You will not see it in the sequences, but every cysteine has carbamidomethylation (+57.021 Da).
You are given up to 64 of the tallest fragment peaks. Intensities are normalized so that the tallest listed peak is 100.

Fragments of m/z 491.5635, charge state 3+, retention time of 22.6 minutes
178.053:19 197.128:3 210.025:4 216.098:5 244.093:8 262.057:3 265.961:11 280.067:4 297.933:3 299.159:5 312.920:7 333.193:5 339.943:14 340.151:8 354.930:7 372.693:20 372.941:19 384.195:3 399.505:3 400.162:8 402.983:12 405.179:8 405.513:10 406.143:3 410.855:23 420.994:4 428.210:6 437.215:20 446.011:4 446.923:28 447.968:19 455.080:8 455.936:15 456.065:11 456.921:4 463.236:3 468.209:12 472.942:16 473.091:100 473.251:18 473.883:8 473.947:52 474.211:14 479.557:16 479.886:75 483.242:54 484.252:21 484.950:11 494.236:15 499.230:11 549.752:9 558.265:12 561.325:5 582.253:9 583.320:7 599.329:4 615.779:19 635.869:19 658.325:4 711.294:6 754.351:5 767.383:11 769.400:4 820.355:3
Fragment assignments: 299.159 y5(2+), 372.693 y6(2+), 437.215 y7(2+), 494.236 y8(2+), 558.265 y9(2+), 615.779 y10(2+), 410.855 y10(3+), 428.210 y7-H2O(2+), 549.752 y9-NH3(2+), 340.151 b3-H2O, 468.209 b4-H2O, 582.253 b5-H2O, 711.294 b6-H2O
Shortlist: {"ELDQNEFHN[+0.9840]GIR": "good"}
Formula: C62H93N19O23; Calculated mass: 1471.6692 Da; Precursor error: -0.3 ppm; Explained intensity: 19%; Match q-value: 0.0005; Observed mass: 1471.669 Da; Order taken from the database: E1-L2, H8-R12

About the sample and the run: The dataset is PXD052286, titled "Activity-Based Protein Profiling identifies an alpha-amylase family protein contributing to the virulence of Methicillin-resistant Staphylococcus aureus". The sample originates from Staphylococcus aureus. Sample conditions: strain: USA300 JE2; material: cells; medium: tryptic soy agar with 100 mM MgCl2; time: 24 h growth; extract: streptavidin enrichment of probe-labelled proteins. Protease used: trypsin. The mass spectrometer used was LTQ Orbitrap, with CID as the fragmentation method.